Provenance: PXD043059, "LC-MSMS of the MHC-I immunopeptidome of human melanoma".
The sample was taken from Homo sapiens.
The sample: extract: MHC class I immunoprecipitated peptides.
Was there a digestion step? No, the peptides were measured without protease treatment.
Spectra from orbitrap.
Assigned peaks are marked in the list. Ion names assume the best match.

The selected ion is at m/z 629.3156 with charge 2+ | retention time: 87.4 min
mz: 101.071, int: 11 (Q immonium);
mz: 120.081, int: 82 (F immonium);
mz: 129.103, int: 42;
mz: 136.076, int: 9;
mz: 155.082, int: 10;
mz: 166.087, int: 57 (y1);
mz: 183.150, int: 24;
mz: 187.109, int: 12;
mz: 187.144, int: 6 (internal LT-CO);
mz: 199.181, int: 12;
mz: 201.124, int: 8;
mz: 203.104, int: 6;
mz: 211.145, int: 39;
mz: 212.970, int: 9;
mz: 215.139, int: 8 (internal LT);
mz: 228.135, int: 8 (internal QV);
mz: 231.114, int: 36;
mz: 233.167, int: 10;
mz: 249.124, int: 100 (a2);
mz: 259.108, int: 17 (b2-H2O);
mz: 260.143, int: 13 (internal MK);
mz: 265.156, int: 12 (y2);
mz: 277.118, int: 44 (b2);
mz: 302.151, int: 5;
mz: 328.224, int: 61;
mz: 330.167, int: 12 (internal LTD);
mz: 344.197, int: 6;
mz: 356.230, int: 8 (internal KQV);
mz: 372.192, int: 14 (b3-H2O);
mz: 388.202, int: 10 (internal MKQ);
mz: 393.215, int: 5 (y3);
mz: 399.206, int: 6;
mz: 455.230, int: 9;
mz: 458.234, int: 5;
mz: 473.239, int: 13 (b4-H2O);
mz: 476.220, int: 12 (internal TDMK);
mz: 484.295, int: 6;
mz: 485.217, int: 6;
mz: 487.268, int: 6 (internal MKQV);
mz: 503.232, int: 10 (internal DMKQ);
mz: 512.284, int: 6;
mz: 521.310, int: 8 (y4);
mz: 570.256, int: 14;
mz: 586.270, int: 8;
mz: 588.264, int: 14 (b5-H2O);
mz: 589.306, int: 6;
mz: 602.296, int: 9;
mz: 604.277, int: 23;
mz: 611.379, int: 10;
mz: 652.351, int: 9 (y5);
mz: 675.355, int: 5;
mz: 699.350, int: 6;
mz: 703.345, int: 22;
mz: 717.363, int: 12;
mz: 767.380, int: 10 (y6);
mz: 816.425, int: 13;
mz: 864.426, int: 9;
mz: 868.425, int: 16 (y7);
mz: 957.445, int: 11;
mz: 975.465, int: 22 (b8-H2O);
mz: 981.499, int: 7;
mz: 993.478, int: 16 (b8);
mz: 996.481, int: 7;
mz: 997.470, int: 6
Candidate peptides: {"EFLTDMKQVF": "99%"}
Elemental formula: C58H88N12O17S; Calculated mass: 1256.6111 Da; Protein match: Tyrosine-protein kinase BAZ1B (BAZ1B, Q9UIG0); Species: Homo sapiens; Neutral mass: 1256.617 Da; Stretches of unproven order: E1-F2